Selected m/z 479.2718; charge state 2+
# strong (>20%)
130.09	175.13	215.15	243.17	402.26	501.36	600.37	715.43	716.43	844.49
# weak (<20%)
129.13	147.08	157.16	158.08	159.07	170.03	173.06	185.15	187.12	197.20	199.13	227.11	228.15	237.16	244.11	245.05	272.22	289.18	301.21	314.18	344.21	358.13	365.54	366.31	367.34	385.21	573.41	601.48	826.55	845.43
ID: IEDVVLNR
Conf.: secure
Could also be: none
Formula: C41H72N12O14
Intensity explained: 72%
Backbone bonds with an ion: 7 of 7
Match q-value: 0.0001
From protein: Methionine synthase (metH, A0QZX6)
Location: 627-634
Species: Mycolicibacterium smegmatis
Observed mass: 956.529 Da
Order taken from the database: none
Peak identities: 157.16 [y1-H2O+], 175.13 [y1+], 215.15 [a2+], 243.17 [b2+], 272.22 [y2-NH3+], 289.18 [y2+], 358.13 [b3+], 385.21 [y3-NH3+], 402.26 [y3+], 501.36 [y4+], 600.37 [y5+], 601.48 [y5+ iso1], 715.43 [y6+], 716.43 [y6+ iso1], 826.55 [y7-H2O+], 844.49 [y7+], 845.43 [y7+ iso1]

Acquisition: The sample analysed here came from Mycolicibacterium smegmatis. Experimental condition: material: whole cells; medium: Middlebrook 7H9; time: mid-exponential phase (OD600 0.8); genotype: nagA deletion mutant. The proteins underwent trypsin digestion. The instrument used was Orbitrap Fusion. Fragment m/z values are accurate only to about 0.5.